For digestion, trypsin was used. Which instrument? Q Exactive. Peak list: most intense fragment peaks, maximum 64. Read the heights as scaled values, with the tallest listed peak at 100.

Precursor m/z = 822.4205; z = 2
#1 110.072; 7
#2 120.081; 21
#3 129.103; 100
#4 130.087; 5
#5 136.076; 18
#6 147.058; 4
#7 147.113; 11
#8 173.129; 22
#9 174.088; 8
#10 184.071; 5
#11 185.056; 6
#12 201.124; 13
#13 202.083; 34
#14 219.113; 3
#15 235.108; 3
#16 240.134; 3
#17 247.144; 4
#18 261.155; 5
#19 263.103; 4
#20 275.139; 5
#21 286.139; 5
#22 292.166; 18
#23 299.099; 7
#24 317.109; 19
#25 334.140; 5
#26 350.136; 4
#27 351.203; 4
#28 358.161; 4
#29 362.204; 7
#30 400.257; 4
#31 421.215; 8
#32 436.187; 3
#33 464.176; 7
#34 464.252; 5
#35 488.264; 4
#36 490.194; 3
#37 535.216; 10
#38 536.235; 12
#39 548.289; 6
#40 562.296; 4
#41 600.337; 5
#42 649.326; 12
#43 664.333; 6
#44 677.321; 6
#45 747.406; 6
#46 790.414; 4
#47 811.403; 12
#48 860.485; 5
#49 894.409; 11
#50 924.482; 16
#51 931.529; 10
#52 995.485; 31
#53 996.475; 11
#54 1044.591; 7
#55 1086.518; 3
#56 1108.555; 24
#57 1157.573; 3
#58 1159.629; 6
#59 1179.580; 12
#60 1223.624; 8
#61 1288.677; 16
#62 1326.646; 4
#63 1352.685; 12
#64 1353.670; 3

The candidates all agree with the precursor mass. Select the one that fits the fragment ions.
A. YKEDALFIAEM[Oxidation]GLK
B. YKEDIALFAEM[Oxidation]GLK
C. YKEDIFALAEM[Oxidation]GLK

Result: B, YKEDIALFAEM[Oxidation]GLK. Matched b and y ions: 9 for A, 11 for B and 9 for C.

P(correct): 99%
Fragment assignments: 120.081 (imm(F)), 129.103 (y1-H2O), 130.087 (y1-NH3), 136.076 (imm(Y)), 147.113 (y1), 275.139 (b2-NH3), 292.166 (b2), 358.161 (int EDI), 400.257 (y4-CH4SO), 421.215 (b3), 464.252 (y4), 536.235 (b4), 600.337 (y6-CH4SO), 649.326 (b5), 664.333 (y6), 747.406 (y7-CH4SO), 811.403 (y7), 860.485 (y8-CH4SO), 924.482 (y8), 931.529 (y9-CH4SO), 1159.629 (y11-CH4SO), 1223.624 (y11), 1288.677 (y12-CH4SO), 1352.685 (y12)